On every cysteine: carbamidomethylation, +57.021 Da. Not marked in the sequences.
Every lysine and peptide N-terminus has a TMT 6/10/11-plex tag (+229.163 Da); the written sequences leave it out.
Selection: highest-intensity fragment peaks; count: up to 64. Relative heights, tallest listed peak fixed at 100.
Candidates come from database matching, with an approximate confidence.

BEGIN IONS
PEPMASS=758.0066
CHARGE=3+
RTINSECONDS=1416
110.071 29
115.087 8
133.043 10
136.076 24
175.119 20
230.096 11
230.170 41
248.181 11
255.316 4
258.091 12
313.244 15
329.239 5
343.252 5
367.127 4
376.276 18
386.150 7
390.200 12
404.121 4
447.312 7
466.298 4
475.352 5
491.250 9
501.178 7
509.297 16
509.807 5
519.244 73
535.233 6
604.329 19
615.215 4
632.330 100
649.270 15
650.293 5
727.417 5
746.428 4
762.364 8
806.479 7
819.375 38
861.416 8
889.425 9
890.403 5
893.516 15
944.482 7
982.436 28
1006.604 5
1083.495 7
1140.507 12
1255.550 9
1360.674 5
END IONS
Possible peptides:
1) CELPCQDGTYGLNCAER, 0.99
Molecular formula: C89[13C]4H147N26[15N]O33S3; Monoisotopic mass: 2270.9921 Da; Error: +2.6 ppm; Intensity explained: 71%; Protein: Multiple epidermal growth factor-like domains protein 10 (MEGF10, Q96KG7); Location: 525-541; Protein's organism: Homo sapiens
Labelled peaks:
  632.33 b3
  519.24 b2
  230.17 intact tag
  819.38 y7
  982.44 y8
  136.08 Y immonium
  175.12 y1
  604.33 a3
  649.27 y5
  258.09 internal PC
  390.20 b1
  1140.51 y10
  230.10 internal PC-CO
  133.04 C(cam) immonium
  491.25 a2
  1255.55 y11
  889.43 b5
  762.36 y6
  861.42 a5
  501.18 internal PCQD
  1083.50 y9
  386.15 internal PCQ
  535.23 y4
  404.12 internal CQD

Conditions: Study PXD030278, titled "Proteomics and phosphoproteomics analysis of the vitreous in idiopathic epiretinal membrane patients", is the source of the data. The sample was sourced from Homo sapiens. Conditions of this sample: material: vitreous humor. Digestion protease: trypsin. Fragmentation by HCD; spectra measured on Orbitrap Exploris 480.